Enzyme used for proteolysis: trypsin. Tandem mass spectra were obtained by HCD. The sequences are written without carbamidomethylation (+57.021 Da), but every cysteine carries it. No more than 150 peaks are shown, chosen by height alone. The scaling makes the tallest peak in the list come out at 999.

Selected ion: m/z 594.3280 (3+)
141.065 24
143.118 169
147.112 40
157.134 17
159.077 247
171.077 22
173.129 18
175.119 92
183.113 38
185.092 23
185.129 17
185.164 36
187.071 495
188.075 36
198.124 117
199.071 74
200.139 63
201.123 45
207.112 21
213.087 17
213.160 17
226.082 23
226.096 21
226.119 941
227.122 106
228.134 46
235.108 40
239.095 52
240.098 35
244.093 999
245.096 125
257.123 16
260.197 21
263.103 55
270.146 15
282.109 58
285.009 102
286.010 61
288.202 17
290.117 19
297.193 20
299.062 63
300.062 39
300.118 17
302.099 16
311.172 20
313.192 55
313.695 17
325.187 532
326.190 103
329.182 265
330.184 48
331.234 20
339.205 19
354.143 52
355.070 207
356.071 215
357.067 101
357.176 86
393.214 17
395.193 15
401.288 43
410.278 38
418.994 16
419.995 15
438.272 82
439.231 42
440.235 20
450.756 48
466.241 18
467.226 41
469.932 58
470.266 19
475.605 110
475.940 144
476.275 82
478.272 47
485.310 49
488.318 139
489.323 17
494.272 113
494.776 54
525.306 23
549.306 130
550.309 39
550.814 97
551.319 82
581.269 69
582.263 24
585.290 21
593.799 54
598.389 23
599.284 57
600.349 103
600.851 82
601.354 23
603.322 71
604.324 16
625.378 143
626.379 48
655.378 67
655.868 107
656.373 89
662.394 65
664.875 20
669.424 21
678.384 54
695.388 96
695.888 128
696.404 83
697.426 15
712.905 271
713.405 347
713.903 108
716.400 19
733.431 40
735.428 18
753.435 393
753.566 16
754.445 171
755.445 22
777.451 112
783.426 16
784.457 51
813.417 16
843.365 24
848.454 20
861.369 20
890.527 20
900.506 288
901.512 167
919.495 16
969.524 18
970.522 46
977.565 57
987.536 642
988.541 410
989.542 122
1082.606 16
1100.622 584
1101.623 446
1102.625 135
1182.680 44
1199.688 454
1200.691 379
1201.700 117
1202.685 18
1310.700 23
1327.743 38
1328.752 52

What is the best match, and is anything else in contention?
DAGIPQVLSFGAHSLLR [secure]

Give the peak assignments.
159.077: a2
173.129: int(LS-CO)
175.119: y1
183.113: int(LS-H2O)
185.164: int(VL-CO)
187.071: b2
188.075: b2 M+1
198.124: int(PQ-CO)
200.139: int(QV-CO)
201.123: int(LS)
207.112: int(SF-CO)
213.160: int(VL)
226.082: b3-H2O
226.119: int(PQ)
227.122: int(PQ) M+1
228.134: int(QV)
235.108: int(SF)
244.093: b3
245.096: b3 M+1
288.202: y2
313.192: y5++
313.695: y5++ M+1
325.187: int(PQV)
326.190: int(PQV) M+1
329.182: a4
330.184: a4 M+1
339.205: int(IPQ)
357.176: b4
401.288: y3
438.272: int(IPQV)
450.756: y8++
488.318: y4
489.323: y4 M+1
494.272: y9++
494.776: y9++ M+1
525.306: int(PQVLS)
550.814: y10++
551.319: y10++ M+1
600.349: y11++
600.851: y11++ M+1
601.354: y11++ M+2
625.378: y5
626.379: y5 M+1
655.378: y12-H2O++
655.868: y12-NH3++
656.373: y12-NH3++ M+1
712.905: y13++
713.405: y13++ M+1
713.903: y13++ M+2
735.428: y7-H2O
753.435: y7
754.445: y7 M+1
755.445: y7 M+2
900.506: y8
901.512: y8 M+1
969.524: y9-H2O
987.536: y9
988.541: y9 M+1
989.542: y9 M+2
1082.606: y10-H2O
1100.622: y10
1101.623: y10 M+1
1102.625: y10 M+2
1199.688: y11
1200.691: y11 M+1
1201.700: y11 M+2
1327.743: y12
1328.752: y12 M+1
Looks chimeric with: QQNIDFDADALAM(+15.99)ALK, charge 3, m/z 593.96; its peaks: y1 147.112, b2 257.123, y2 260.197, y3 331.234, y4 478.272, y5 549.306, y6 662.394, y7 733.431, y8 848.454, b7 861.369, y9 919.495